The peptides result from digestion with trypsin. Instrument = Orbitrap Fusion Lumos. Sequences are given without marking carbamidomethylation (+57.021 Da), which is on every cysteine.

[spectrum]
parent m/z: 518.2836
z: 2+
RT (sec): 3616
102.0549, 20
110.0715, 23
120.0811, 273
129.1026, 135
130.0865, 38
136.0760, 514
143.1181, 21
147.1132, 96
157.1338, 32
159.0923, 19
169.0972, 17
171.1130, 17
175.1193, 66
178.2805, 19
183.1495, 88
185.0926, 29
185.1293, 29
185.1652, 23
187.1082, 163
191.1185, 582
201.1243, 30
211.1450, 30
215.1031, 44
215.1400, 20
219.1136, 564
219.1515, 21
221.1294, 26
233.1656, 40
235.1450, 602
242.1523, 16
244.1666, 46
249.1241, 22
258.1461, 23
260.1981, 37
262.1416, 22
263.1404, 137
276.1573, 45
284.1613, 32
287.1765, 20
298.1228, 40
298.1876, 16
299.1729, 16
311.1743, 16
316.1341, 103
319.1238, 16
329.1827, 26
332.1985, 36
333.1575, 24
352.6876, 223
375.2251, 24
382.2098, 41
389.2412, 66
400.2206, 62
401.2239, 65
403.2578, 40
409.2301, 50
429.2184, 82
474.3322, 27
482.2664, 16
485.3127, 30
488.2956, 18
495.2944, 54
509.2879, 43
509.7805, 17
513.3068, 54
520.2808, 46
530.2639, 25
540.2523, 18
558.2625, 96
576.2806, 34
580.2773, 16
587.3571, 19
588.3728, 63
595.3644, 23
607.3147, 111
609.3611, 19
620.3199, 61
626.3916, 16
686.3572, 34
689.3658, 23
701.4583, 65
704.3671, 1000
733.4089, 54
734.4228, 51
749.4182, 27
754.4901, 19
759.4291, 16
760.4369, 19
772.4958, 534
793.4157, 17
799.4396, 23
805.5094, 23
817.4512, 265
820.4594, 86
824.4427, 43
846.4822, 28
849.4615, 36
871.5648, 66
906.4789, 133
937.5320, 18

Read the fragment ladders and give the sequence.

Precursor: m/z 518.2836; charge: 2+; neutral mass: 1034.553 Da.

y series, read from the C-terminus, starting from water plus a proton (19.018):
y1 147.1132: +128.0954 = K
y2 276.1573: +129.0441 = E
y3 389.2412: +113.0839 = L/I
y4 520.2808: +131.0396 = M
y5 607.3147: +87.0339 = S
y6 704.3671: +97.0524 = P
y7 817.4512: +113.0841 = L/I
Last y ion to whole peptide (MH+): 218.11 = a gap that may be A + F (this step gives no order)

Take a proton (1.007) as the start and read the b series from the N-terminus:
b2 219.1136: +218.1063 = a gap that may be A + F (this step gives no order)
b3 332.1985: +113.0849 = L/I

What the steps support is (218.1063 Da)LPSMLEK; they leave the rest open. Any L could be I.

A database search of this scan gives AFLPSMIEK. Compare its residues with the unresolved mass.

AF accounts for the 218.1063 gap (calc. 218.106).
Total: 1034.547 Da calculated, 1034.553 Da from the precursor.

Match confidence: almost certain, 99%
Fragment annotation: 102.05 -> E immonium | 120.08 -> F immonium | 129.10 -> y1-H2O | 130.09 -> y1-NH3 | 147.11 -> y1 | 183.15 -> internal LP-CO | 185.09 -> internal PS | 191.12 -> a2 | 211.15 -> internal LP | 219.11 -> b2 | 258.15 -> y2-H2O | 276.16 -> y2 | 298.12 -> internal PSM-H2O | 316.13 -> internal PSM | 332.20 -> b3 | 352.69 -> y6++ | 389.24 -> y3 | 400.22 -> y7-H2O++ | 409.23 -> y7++ | 429.22 -> internal LPSM | 520.28 -> y4 | 558.26 -> internal PSMIE | 607.31 -> y5 | 686.36 -> y6-H2O | 704.37 -> y6 | 799.44 -> y7-H2O | 817.45 -> y7